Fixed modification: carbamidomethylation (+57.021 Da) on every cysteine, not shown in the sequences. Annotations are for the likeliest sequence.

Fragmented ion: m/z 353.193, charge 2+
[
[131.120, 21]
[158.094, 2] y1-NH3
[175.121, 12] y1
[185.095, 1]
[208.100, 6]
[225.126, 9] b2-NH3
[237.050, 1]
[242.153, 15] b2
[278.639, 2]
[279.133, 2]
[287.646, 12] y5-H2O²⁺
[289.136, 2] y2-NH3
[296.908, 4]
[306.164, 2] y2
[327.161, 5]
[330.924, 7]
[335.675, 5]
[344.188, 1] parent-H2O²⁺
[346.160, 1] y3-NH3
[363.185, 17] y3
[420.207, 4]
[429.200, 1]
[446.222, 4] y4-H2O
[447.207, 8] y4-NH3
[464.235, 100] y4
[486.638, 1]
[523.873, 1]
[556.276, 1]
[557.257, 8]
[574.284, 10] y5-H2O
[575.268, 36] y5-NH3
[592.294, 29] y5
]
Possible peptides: {"LQTGMR": "99%"}
Modifications: none; Chemical formula: C28H52N10O9S; Matched intensity: 78%; Backbone bonds with an ion: 5 of 5; Observed mass: 704.371 Da; Order not shown by the fragments: none

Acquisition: Sample origin: Homo sapiens. The digest was prepared with trypsin. Frag. method: HCD.